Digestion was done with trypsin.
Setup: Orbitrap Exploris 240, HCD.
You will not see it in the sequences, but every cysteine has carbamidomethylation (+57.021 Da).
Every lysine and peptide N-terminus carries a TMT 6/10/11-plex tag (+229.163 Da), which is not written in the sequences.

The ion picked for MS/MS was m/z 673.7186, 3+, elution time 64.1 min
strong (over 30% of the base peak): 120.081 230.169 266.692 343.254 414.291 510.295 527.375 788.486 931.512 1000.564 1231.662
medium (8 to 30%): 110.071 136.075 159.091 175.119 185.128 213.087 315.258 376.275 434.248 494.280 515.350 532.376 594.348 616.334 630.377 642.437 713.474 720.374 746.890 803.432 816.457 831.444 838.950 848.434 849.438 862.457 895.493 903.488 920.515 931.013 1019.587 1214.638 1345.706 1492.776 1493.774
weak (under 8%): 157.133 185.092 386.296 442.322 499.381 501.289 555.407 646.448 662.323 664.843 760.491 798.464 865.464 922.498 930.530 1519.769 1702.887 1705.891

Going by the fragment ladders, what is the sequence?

A precursor at m/z 673.7186 with charge 3+ means a neutral mass of 2018.134 Da.

The y series is read from the C-terminus and starts from water plus a proton (19.018):
y1 376.275: +357.257 = K(+229.16)
y2 532.376: +156.101 = R
y(n) 920.515: +388.139 = an unread stretch
y(n) 1019.587: +99.072 = V
y(n) 1231.662: +212.075 = tentatively D + P, order unknown
y(n) 1345.706: +114.044 = N
y(n) 1492.776: +147.070 = F
From the end of the y ladder to the whole peptide (MH+): 526.37 = an unread stretch

b-ion ladder, read starting at the N-terminus, from a single proton (1.007):
b1 343.254: +342.247 = L/I with the terminal +229.16
b2 414.291: +71.037 = A
b3 527.375: +113.084 = L/I
b5 788.486: +261.111 = tentatively F + N, order unknown
b7 1000.564: +212.078 = tentatively D + P, order unknown

These singly charged ions give only part of the sequence: LALFN[212.078]V[388.139]RK. Read L as L or I.

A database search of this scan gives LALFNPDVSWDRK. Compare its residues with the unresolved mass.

The gap of 212.078 is PD, calculated 212.080.
The gap of 388.139 is SWD, calculated 388.138.
Calculated mass 2018.135 Da; observed 2018.134 Da.

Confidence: 99%
Assigned peaks: {"imm F": 120.08, "internal AL-CO": 157.13, "imm W": 159.09, "internal PD-CO": 185.09, "internal AL": 185.13, "internal PD": 213.09, "intact tag": 230.17, "y2++": 266.69, "a1": 315.26, "b1": 343.25, "y1": 376.28, "a2": 386.30, "b2": 414.29, "a3": 499.38, "y6-H2O++": 501.29, "y6++": 510.30, "y2-NH3": 515.35, "b3": 527.38, "y2": 532.38, "y8++": 616.33, "y3-NH3": 630.38, "y9-NH3++": 664.84, "y10++": 746.89, "a5": 760.49, "b5": 788.49, "y11++": 803.43, "y4-NH3": 816.46, "y12++": 838.95, "y5-NH3": 903.49, "y5": 920.52, "b7": 1000.56, "y6": 1019.59, "y8-NH3": 1214.64, "y8": 1231.66, "y9": 1345.71, "y10": 1492.78, "y10 13C": 1493.77}